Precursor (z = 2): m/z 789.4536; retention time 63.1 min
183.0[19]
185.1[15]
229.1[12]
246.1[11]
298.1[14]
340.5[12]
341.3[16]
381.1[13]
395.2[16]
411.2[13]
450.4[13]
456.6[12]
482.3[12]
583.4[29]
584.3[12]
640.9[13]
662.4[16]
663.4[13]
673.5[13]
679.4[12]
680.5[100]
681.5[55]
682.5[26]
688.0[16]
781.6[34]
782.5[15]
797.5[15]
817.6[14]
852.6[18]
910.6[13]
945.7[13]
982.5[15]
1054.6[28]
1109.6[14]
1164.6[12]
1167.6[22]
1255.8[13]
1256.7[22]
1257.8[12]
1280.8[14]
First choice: SPILLGSLAHQIYR[Label:13C(6)15N(4)] (99%)
Elemental formula: C66[13C]6H118N16[15N]4O19; Mass error: -2.4 ppm; Explained intensity: 28%; Bond coverage: 6 of 13; Protein match: 3-hydroxyisobutyrate dehydrogenase, mitochondrial (HIBADH, P31937); Precursor neutral mass: 1576.893 Da
Fragment ions:
y1 or b2	185.1
b3	298.1
b4	411.2
y11++	640.9
b8	781.6
b8 13C	782.5
y6	797.5
b9	852.6
y7	910.6
y9	1054.6
y10	1167.6
y11	1280.8

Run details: The sample was taken from Homo sapiens. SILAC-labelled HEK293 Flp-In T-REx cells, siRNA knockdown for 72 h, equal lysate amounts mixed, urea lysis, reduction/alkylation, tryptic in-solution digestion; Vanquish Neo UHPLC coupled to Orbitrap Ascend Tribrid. Recorded for this sample: strain: HEK293 Flp-In T-REx; material: whole cell lysate; medium: SILAC DMEM high glucose with 10% dialyzed FBS; time: 72 h after siRNA transfection; silac mix: TRABD siRNA versus non-targeting siRNA. Digested with trypsin. The instrument was Orbitrap Ascend, and the fragmentation method was HCD. Expect fragment mass errors of up to 0.5 m/z.